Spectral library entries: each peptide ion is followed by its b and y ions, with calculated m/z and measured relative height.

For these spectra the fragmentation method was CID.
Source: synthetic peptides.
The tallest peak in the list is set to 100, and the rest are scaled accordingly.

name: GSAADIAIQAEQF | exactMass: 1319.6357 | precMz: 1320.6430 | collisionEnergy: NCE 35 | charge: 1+
m/z       Intensity ion
515.2460  5.0       b6
586.2831  17.0      b7
622.2831  24.0      y5
699.3672  27.0      b8
735.3672  10.0      y6
806.4043  11.0      y7
827.4258  41.0      b9
898.4629  46.0      b10
919.4883  8.0       y8
1027.5055 81.0      b11
1034.5153 3.0       y9
1105.5524 6.0       y10
1155.5641 100.0     b12
1176.5895 4.0       y11
1263.6216 7.0       y12
//

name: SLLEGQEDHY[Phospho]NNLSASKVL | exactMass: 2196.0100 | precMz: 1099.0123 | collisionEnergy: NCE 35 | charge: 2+
m/z       Intensity ion
359.2653  2.0       y3
443.2500  1.0       b4
446.2973  3.0       y4
473.2718  5.0       y9(2+)
517.3344  4.0       y5
604.3665  8.0       y6
628.3301  2.0       b6
717.4505  3.0       y7
740.7906  5.0       b12(2+)
757.3727  2.0       b7
797.3327  8.0       b13(2+)
831.4935  4.0       y8
840.8487  5.0       b14(2+)
872.3996  5.0       b8
876.3672  3.0       b15(2+)
877.8909  22.0      y15(2+)
919.8833  4.0       b16(2+)
942.4122  5.0       y16(2+)
945.5364  5.0       y9
983.9307  21.0      b17(2+)
998.9542  10.0      y17(2+)
1009.4585 7.0       b9
1033.4650 100.0     b18(2+)
1055.4962 3.0       y18(2+)
1188.5660 5.0       y10
1252.4882 5.0       b10
1325.6250 10.0      y11
1366.5311 4.0       b11
1440.6519 7.0       y12
1480.5740 7.0       b12
1569.6945 3.0       y13
1593.6581 27.0      b13
1680.6901 6.0       b14
1751.7273 9.0       b15
1754.7745 2.0       y15
1838.7593 3.0       b16
//

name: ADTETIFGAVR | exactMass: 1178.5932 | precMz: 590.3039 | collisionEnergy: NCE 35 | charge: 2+
m/z       Intensity ion
175.1190  2.0       y1
187.0713  1.0       b2
274.1874  11.0      y2
275.1608  1.0       y5(2+)
288.1190  4.0       b3
331.7029  1.0       y6(2+)
345.2245  8.0       y3
402.2459  46.0      y4
417.1616  7.0       b4
497.2718  26.0      y9(2+)
518.2093  11.0      b5
549.3143  100.0     y5
554.7853  4.0       y10(2+)
631.2933  40.0      b6
662.3984  23.0      y6
763.4461  37.0      y7
778.3618  21.0      b7
835.3832  6.0       b8
892.4887  7.0       y8
906.4203  12.0      b9
993.5364  4.0       y9
1005.4888 10.0      b10
//